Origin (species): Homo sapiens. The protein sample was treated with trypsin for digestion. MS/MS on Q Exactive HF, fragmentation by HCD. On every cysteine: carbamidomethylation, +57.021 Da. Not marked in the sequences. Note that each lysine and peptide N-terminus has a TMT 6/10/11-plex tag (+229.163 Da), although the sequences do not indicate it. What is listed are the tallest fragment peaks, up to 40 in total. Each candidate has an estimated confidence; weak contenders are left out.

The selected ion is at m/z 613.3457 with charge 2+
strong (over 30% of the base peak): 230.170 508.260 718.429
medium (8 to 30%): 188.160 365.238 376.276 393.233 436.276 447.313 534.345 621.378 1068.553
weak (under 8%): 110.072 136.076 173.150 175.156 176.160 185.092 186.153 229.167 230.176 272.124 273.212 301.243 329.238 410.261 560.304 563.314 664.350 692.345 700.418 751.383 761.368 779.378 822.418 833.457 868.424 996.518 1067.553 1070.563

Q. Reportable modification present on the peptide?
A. Modifications to report: none.

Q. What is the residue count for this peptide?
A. Length: 7 residues.

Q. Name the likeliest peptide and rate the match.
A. YDPSSAK
Reliability: 99%
Close rivals: -

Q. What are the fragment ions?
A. y_1 376.28 | y_2 447.31 | y_3 534.35 | y_4 621.38 | y_5 718.43 | y_6 833.46 | b_1 393.23 | b_2 508.26 | b_4 692.35 | b_5 779.38 | y_5-18 700.42 | b_5-18 761.37 | a_1 365.24 | a_4 664.35 | a_5 751.38 | internal-PS 185.09 | internal-PSS 272.12 | imm. Y 136.08 | cleaved tag 230.17

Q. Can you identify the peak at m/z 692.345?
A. The peak at m/z 692.345 belongs to b_4, i.e. the first 4 residues (YDPS), charge 1+.